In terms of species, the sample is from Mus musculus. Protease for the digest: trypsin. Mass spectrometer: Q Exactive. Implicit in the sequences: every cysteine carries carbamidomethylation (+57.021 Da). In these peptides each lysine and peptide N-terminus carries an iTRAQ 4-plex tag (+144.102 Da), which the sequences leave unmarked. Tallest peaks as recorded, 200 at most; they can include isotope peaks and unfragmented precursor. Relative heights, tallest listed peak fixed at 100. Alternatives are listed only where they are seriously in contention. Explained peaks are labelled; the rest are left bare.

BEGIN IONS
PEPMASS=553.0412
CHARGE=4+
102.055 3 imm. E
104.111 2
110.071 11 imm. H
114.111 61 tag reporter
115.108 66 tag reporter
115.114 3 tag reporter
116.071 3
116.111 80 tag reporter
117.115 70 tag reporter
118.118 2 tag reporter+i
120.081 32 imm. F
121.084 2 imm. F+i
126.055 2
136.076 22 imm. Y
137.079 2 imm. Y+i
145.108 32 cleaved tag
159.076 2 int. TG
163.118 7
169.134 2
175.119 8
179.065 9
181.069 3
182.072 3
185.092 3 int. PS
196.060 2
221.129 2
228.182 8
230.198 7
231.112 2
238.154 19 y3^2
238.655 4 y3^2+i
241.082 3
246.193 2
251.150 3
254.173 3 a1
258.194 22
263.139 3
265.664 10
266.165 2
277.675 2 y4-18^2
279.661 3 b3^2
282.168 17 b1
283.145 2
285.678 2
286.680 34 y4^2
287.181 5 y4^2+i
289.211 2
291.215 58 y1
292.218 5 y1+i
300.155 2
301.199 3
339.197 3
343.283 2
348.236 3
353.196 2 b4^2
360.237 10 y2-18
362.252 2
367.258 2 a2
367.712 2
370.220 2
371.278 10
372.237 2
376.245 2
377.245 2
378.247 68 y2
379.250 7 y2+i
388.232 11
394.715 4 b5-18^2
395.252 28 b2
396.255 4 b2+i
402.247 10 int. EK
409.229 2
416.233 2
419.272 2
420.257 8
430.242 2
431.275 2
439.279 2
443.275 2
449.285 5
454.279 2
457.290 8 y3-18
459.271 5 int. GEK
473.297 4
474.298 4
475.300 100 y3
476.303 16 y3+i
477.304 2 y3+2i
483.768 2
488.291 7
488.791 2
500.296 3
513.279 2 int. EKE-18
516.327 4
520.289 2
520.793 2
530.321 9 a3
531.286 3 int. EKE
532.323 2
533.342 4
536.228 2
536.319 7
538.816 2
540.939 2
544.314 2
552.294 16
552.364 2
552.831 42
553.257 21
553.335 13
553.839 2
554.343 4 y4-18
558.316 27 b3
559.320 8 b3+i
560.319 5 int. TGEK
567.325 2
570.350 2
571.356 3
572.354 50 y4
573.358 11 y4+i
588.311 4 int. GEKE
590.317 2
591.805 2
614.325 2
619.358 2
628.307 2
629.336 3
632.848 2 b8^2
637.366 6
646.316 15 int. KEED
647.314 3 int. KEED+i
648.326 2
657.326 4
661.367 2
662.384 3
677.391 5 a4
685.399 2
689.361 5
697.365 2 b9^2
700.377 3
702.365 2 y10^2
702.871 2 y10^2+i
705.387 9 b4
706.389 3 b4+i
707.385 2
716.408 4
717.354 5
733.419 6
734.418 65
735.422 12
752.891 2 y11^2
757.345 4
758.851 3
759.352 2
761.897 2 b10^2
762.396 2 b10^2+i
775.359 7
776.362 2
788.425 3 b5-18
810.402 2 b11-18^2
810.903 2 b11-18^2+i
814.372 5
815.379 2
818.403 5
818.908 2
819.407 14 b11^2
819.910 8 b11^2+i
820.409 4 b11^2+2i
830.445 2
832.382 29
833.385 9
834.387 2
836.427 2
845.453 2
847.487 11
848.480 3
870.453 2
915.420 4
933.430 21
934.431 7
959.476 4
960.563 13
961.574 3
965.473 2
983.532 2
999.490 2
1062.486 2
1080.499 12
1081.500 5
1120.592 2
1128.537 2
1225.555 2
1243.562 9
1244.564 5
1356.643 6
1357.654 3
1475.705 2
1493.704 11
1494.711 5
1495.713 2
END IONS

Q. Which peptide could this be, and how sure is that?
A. HLYFTGEKEEDPPSK, 99%